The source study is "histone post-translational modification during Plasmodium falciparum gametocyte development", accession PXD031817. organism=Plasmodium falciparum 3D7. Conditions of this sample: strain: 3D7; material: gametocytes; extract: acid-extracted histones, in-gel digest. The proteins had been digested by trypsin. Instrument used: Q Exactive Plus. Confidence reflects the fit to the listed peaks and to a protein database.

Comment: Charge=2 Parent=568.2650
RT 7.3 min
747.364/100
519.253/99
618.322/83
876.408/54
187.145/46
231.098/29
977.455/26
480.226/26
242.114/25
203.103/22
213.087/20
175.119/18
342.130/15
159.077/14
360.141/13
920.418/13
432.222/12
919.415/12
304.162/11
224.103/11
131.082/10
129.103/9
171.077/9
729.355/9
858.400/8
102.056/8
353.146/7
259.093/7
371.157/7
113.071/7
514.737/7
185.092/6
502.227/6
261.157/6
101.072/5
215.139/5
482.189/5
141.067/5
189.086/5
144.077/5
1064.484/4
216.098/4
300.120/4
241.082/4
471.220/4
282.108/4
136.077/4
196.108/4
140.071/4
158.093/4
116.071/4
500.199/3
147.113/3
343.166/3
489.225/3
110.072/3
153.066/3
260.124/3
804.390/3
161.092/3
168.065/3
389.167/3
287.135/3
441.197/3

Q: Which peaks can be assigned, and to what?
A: Q immonium = 101.072, E immonium = 102.056, a2 = 131.082, b2-H2O = 141.067, y1-NH3 = 158.093, b2 = 159.077, ST-CO internal = 161.092, ST-H2O internal = 171.077, y1 = 175.119, ST internal = 189.086, TE-CO internal = 203.103, TE-H2O internal = 213.087, SQ internal = 216.098, TE internal = 231.098, EE-H2O internal = 241.082, b3-H2O = 242.114, EE internal = 259.093, b3 = 260.124, y2-NH3 = 287.135, y2 = 304.162, TEE-H2O internal = 342.130, TEE internal = 360.141, b4-H2O = 371.157, b4 = 389.167, y3 = 432.222, y8-H2O++ = 480.226, b5-H2O = 500.199, y4-NH3 = 502.227, y4 = 519.253, y5 = 618.322, y6-H2O = 729.355, y6 = 747.364, y7-H2O = 858.400, y7 = 876.408, y8 = 977.455, y9 = 1064.484

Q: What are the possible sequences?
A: ASTEEVSQER, probability 99%

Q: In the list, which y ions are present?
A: y1, y2, y3, y4, y5, y6, y7, y8 and y9.

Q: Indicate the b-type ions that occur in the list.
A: b2, b3 and b4.

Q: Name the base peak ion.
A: The peak at m/z 747.364 belongs to y6, i.e. the last 6 residues (EVSQER), charge 1+.

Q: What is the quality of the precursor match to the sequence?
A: Using the theoretical m/z of 568.2649, one obtains an error of +0.1 ppm.